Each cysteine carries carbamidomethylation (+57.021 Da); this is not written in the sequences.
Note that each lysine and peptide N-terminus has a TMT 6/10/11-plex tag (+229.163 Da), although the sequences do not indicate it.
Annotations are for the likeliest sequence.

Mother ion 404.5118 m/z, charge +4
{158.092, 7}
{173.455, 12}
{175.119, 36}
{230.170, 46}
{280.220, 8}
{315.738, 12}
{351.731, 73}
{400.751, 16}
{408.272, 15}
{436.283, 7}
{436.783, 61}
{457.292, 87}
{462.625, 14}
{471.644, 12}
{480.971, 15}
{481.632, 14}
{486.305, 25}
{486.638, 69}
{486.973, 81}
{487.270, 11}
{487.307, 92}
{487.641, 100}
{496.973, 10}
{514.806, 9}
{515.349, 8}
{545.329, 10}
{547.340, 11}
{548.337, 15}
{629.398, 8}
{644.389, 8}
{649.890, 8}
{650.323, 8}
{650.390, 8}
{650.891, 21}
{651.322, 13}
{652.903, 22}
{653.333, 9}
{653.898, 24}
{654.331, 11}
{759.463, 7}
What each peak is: [(158.09, "y1-NH3"), (175.12, "y1"), (230.17, "cleaved tag"), (351.73, "b2++"), (400.75, "y5++"), (408.27, "b3++"), (436.78, "b4++"), (457.29, "y6++"), (480.97, "b7+++"), (514.81, "y7++"), (515.35, "y2-NH3"), (629.40, "y3-NH3")]
Possible sequences:
1. KDIGPNKR 99%
PTMs: only the fixed ones | Elemental formula: C63[13C]12H130N17[15N]3O18 | Monoisotopic mass: 1614.0186 Da | Mass error: -0.3 ppm | Share of listed intensity explained: 37% | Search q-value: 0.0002 | Protein: Heat shock-related 70 kDa protein 2 (HSPA2, P54652) | Position in protein: 254-261 | Observed mass: 1614.018 Da

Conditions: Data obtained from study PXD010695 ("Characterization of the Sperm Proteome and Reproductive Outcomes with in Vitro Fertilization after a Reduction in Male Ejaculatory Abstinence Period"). The sample derives from Homo sapiens. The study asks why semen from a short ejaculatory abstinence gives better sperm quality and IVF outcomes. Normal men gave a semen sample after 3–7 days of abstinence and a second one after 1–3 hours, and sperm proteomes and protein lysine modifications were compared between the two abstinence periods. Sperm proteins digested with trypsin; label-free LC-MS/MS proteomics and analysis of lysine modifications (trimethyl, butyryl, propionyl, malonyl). Experimental condition: material: sperm from semen; clinical group: normal. The digest was prepared with trypsin. Spectra from Orbitrap Fusion, fragmentation method HCD.